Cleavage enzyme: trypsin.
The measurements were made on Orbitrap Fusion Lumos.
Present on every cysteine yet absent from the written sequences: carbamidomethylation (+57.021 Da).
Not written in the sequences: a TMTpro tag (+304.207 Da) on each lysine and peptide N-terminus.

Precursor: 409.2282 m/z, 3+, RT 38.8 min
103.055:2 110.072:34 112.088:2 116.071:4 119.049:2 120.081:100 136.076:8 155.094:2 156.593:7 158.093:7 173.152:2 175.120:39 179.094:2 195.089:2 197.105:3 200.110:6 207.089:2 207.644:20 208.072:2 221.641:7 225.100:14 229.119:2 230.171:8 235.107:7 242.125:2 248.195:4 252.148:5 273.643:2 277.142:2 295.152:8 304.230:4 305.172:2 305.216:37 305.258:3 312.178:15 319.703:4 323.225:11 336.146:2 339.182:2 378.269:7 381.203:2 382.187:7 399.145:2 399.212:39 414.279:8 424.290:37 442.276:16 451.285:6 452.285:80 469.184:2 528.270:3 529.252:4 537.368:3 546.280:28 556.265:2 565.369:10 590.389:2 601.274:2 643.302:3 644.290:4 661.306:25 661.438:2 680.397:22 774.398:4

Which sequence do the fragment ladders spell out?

From precursor m/z 409.2282 and charge 3+, the neutral mass comes to 1224.663 Da.

From a start of water plus a proton (19.018), the y ions read from the C-terminal end:
y1 175.120: +156.102 = R
y2 312.178: +137.058 = H
y3 399.212: +87.034 = S
y4 546.280: +147.068 = F
y5 661.306: +115.026 = D
y6 774.398: +113.092 = L/I
Spacing between the final y ion and MH+: 451.27 = F with the terminal +304.21

b series, N-terminal end first, starting from the mass of a proton (1.007):
b1 452.285: +451.278 = F with the terminal +304.21
b2 565.369: +113.084 = L/I
b3 680.397: +115.028 = D

The peptide that matches is FLDFSHR, with a calculated mass of 1224.658 Da. Telling L from I takes more than these masses.

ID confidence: secure, 99%
Assignments: 120.081 = imm(F), 452.285 = b1, 399.212 = y3, 175.120 = y1, 424.290 = a1, 305.216 = tag ion, 110.072 = imm(H), 546.280 = y4, 661.306 = y5, 680.397 = b3, 312.178 = y2, 225.100 = int(SH), 565.369 = b2, 295.152 = y2-NH3, 158.093 = y1-NH3, 382.187 = y3-NH3, 156.593 = y2 2+, 235.107 = int(FS), 200.110 = y3 2+, 529.252 = y4-NH3, 774.398 = y6, 197.105 = int(SH-CO), 528.270 = y4-H2O, 643.302 = y5-H2O, 537.368 = a2, 229.119 = int(LD), 381.203 = y3-H2O, 112.088 = imm(R-NH3), 207.089 = int(SH-H2O), 273.643 = y4 2+